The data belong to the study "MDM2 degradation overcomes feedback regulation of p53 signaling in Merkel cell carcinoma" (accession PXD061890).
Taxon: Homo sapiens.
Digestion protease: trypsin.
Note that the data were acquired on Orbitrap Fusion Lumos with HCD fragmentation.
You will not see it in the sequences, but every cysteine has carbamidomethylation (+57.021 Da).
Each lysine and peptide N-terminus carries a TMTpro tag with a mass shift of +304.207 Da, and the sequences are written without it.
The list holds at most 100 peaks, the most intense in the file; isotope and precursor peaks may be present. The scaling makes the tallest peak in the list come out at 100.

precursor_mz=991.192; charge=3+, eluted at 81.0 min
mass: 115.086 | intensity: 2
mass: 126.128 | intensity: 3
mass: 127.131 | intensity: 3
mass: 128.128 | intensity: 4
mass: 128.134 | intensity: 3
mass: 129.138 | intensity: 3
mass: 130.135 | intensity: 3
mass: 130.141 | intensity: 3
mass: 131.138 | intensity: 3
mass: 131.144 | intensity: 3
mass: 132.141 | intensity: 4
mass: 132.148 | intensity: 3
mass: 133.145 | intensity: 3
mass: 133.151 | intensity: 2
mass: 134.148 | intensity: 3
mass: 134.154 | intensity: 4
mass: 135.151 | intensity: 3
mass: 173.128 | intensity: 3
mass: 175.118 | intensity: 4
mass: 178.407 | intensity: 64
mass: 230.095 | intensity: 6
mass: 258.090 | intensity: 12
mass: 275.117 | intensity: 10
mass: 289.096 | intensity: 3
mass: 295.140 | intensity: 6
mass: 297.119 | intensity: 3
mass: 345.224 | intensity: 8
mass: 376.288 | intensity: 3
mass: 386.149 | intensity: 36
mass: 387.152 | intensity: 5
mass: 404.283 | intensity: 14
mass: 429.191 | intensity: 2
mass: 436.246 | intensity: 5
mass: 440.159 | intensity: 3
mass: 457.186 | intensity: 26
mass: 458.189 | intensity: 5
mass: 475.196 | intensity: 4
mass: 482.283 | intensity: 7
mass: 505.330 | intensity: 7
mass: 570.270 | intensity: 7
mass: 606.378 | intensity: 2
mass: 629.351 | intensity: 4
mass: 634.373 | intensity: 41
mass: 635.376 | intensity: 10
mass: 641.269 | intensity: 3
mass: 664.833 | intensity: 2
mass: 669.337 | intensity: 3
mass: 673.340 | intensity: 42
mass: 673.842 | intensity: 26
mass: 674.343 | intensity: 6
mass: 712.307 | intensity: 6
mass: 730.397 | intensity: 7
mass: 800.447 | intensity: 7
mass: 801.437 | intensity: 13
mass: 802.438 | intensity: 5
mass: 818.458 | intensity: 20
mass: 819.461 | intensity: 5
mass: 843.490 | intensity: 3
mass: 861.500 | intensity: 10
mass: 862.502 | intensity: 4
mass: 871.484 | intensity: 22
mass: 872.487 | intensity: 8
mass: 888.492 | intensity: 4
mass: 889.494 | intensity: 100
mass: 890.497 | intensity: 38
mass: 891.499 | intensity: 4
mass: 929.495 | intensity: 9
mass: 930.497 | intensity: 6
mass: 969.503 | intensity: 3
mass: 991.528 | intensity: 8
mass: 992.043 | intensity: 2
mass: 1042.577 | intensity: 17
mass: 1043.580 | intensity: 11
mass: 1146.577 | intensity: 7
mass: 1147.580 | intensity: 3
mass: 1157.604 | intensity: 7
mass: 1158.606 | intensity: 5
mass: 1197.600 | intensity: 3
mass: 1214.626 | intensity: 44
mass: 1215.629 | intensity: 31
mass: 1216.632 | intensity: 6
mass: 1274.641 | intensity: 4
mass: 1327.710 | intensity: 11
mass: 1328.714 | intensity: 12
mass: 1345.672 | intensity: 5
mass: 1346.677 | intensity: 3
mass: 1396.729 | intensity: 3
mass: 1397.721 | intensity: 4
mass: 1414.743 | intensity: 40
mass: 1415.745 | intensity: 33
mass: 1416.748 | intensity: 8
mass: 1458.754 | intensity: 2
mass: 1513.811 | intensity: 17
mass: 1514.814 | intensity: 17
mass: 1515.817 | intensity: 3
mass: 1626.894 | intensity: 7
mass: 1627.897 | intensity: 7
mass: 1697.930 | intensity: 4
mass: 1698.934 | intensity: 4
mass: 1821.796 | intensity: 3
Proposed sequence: VTEPSAPCQALVSIGDLQATFHGIR (firm, 99%)
Monoisotopic mass: 2970.5558 Da
Explained intensity: 80%
Cleavages seen: 21 of 24
Source protein: Serine/threonine-protein phosphatase 6 regulatory subunit 1 (PPP6R1, Q9UPN7)
Location: 788-812
Organism: Homo sapiens
Precursor neutral mass: 2970.554 Da
Fragment assignments:
126.13  tag reporter
127.13  tag reporter
128.13  tag reporter
128.13  tag reporter
129.14  tag reporter
130.14  tag reporter
130.14  tag reporter
131.14  tag reporter
131.14  tag reporter
132.14  tag reporter
132.15  tag reporter
133.15  tag reporter
133.15  tag reporter
134.15  tag reporter
134.15  tag reporter
135.15  tag reporter
175.12  y1
230.10  internal-PC-CO
258.09  internal-PC
289.10  internal-CQ
345.22  y3
376.29  a1
386.15  internal-PCQ
387.15  internal-PCQ iso1
404.28  b1
457.19  internal-APCQ
458.19  internal-APCQ iso1
482.28  y4
505.33  b2
570.27  internal-PCQAL
606.38  a3
629.35  y5
634.37  b3
635.38  b3 iso1
641.27  internal-PSAPCQ
669.34  internal-PCQALV
730.40  y6
800.45  b5-H2O
801.44  y7
802.44  y7 iso1
818.46  b5
819.46  b5 iso1
861.50  a6
862.50  a6 iso1
871.48  b6-H2O
872.49  b6-H2O iso1
889.49  b6
890.50  b6 iso1
891.50  b6 iso2
929.50  y8
930.50  y8 iso1
1042.58  y9
1043.58  y9 iso1
1146.58  b8
1147.58  b8 iso1
1157.60  y10
1158.61  y10 iso1
1197.60  y11-NH3
1214.63  y11
1215.63  y11 iso1
1216.63  y11 iso2
1274.64  b9
1327.71  y12
1328.71  y12 iso1
1345.67  b10
1346.68  b10 iso1
1396.73  y13-H2O
1397.72  y13-NH3
1414.74  y13
1415.75  y13 iso1
1416.75  y13 iso2
1458.75  b11
1513.81  y14
1514.81  y14 iso1
1515.82  y14 iso2
1626.89  y15
1627.90  y15 iso1
1697.93  y16
1698.93  y16 iso1